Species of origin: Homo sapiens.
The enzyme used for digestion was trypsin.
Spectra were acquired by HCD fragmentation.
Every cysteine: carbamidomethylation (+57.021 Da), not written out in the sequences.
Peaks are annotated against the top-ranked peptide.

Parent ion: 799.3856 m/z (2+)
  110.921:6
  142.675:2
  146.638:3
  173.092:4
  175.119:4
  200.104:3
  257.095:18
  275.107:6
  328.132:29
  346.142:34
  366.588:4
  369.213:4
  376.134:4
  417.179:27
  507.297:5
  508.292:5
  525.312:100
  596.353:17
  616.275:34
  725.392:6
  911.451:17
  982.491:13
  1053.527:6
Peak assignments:
ion	m/z
y1	175.119
y5	525.312
y6	596.353
y7	725.392
y9	911.451
y10	982.491
y11	1053.527
b2	275.107
b3	346.142
b4	417.179
b6	616.275
y5-NH3	508.292
b2-H2O	257.095
b3-H2O	328.132
int(TA)	173.092
int(AQ)	200.104
Ranking:
1) (ac)-MTAAQAAGEEAPPGVR: 0.99
Mods: acetylation on the N-terminus
Formula: C66H108N20O24S
Theoretical neutral mass: 1596.7566 Da
Cleavages seen: 10 of 15
Source protein: Rho-related GTP-binding protein RhoD (RHOD, O00212)
Location: 1-16
Taxon: Homo sapiens